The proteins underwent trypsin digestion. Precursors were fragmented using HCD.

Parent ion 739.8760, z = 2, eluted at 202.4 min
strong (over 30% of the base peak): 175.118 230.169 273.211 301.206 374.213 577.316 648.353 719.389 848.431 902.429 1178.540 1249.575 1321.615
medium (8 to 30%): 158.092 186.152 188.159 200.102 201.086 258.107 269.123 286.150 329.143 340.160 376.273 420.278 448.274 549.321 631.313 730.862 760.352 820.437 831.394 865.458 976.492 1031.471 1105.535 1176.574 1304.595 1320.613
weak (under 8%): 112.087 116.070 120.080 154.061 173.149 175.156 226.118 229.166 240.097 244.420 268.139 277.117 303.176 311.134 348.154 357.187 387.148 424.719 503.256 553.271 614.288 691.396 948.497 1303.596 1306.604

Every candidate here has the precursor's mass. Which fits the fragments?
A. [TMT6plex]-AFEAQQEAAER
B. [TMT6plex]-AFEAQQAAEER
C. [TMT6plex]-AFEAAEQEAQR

C, peptide [TMT6plex]-AFEAAEQEAQR.

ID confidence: 0.99
What each peak is:
112.09,immonium R-NH3
120.08,immonium F
158.09,y1-NH3
175.12,y1
200.10,internal AQ
201.09,internal EA
230.17,tag ion
240.10,internal EQ-H2O
258.11,internal EQ
273.21,a1
277.12,internal FE
286.15,y2-NH3
301.21,b1
303.18,y2
311.13,internal AEQ-H2O
329.14,internal AEQ
348.15,internal FEA
357.19,y3-NH3
374.21,y3
387.15,internal EQE
420.28,a2
448.27,b2
503.26,y4
549.32,a3
577.32,b3
614.29,y5-NH3
631.31,y5
648.35,b4
691.40,a5
719.39,b5
730.86,p-H2O²⁺
760.35,y6
820.44,a6
831.39,y7
848.43,b6
902.43,y8
948.50,a7
976.49,b7
1031.47,y9
1105.54,b8
1176.57,b9
1178.54,y10